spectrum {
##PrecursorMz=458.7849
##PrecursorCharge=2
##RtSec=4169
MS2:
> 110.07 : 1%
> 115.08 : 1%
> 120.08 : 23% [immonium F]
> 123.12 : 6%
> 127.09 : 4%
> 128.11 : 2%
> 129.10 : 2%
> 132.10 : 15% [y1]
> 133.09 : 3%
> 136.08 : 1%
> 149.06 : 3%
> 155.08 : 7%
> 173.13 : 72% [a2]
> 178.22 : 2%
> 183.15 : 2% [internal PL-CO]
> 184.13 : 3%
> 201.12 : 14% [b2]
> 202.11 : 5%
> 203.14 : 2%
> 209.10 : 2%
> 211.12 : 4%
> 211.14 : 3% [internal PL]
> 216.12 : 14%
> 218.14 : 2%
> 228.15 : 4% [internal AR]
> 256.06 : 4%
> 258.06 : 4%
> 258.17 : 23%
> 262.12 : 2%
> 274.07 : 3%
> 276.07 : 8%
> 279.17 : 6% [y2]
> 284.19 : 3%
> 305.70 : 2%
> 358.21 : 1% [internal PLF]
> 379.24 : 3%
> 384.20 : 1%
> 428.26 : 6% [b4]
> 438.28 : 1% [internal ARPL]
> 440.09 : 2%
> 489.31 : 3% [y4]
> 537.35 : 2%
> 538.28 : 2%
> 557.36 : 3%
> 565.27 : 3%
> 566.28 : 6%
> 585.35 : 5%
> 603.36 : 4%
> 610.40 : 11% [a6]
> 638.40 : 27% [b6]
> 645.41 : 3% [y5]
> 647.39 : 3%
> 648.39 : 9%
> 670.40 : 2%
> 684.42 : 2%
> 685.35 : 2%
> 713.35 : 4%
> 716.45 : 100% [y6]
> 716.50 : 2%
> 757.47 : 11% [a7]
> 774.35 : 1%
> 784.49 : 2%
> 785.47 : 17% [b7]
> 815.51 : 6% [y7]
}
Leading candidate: TVARPLFL, 0.99
Molecular formula: C44H73N11O10
Precursor mass error: +1.2 ppm
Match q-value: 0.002
Organism: Homo sapiens
Measured neutral mass: 915.555 Da
Order not shown by the fragments: P5-L6

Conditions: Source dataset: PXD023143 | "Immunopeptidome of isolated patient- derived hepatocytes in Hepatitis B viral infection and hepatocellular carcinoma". Sample species: Homo sapiens. Sample conditions: extract: HLA-I bound peptides (immunoprecipitation). The peptides were measured without protease digestion. MS/MS on Orbitrap Fusion Lumos, fragmentation by HCD.